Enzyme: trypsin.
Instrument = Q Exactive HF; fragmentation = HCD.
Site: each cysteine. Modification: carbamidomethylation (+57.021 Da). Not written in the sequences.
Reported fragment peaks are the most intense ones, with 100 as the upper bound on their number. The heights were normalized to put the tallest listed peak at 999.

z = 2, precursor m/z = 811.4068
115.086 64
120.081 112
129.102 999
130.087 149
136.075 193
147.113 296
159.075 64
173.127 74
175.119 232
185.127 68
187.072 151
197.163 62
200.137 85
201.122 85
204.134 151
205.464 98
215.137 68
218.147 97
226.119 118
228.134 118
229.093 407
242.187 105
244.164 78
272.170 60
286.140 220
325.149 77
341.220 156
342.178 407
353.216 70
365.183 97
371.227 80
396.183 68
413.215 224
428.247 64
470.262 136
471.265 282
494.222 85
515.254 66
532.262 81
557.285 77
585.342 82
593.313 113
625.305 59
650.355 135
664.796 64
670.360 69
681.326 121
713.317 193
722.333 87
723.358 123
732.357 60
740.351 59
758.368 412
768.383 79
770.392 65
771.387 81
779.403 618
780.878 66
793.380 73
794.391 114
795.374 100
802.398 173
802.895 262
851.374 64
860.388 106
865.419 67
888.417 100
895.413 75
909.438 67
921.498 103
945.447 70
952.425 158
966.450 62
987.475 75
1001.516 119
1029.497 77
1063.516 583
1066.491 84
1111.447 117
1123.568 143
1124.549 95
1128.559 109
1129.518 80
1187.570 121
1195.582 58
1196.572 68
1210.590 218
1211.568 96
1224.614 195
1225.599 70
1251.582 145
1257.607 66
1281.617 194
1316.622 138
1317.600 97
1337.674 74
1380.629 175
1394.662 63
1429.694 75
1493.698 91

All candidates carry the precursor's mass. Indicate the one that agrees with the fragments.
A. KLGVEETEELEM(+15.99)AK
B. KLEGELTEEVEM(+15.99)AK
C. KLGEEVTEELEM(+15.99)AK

The answer is B, KLEGELTEEVEM(+15.99)AK.

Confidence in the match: high, 99%
Fragment matches: y1-H2O+ 129.102; y1-NH3+ 130.087; y1+ 147.113; y2-H2O+ 200.137; y2-NH3+ 201.122; y2+ 218.147; b2+ 242.187; b3-H2O+ 353.216; y3+ 365.183; b3+ 371.227; b4+ 428.247; y4+ 494.222; b9++ 515.254; b5+ 557.285; b6+ 670.360; y6+ 722.333; parent-CH4SO++ 779.403; parent-H2O++ 802.398; parent-NH3++ 802.895; y7+ 851.374; y8+ 952.425; b9+ 1029.497; b10+ 1128.559; y11-CH4SO+ 1187.570; y11+ 1251.582; b11+ 1257.607; y12+ 1380.629; y13-CH4SO+ 1429.694; y13+ 1493.698